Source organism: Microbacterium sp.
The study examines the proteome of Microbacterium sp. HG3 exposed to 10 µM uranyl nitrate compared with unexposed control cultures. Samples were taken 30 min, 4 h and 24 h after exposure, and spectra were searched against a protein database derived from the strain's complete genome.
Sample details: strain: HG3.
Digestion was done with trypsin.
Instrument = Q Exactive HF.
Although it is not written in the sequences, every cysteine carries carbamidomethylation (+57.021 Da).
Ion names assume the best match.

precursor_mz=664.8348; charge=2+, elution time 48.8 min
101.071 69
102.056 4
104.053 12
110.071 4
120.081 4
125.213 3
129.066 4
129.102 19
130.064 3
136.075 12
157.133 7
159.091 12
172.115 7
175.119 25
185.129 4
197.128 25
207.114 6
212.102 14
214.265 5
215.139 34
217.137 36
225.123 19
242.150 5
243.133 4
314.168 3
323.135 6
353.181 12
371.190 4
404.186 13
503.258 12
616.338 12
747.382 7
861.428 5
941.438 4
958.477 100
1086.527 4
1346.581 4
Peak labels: 175.119 = y1; 404.186 = y3; 503.258 = y4; 616.338 = y5; 747.382 = y6; 861.428 = y7; 958.477 = y8; 1086.527 = y9; 243.133 = b2; 371.190 = b3; 941.438 = y8-NH3; 225.123 = b2-H2O; 353.181 = b3-H2O; 102.056 = a1; 215.139 = a2; 212.102 = int. PN; 242.150 = int. LQ; 101.071 = Q immonium; 104.053 = M immonium
Rank 1: ELQPNMLVNDR
Posterior probability: 0.99
Modifications: none
Formula: C55H93N17O19S
Monoisotopic mass: 1327.6554 Da
Precursor error: -0.3 ppm
Explained intensity: 69%
Bond coverage: 8 of 10
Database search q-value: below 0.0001
Observed mass: 1327.655 Da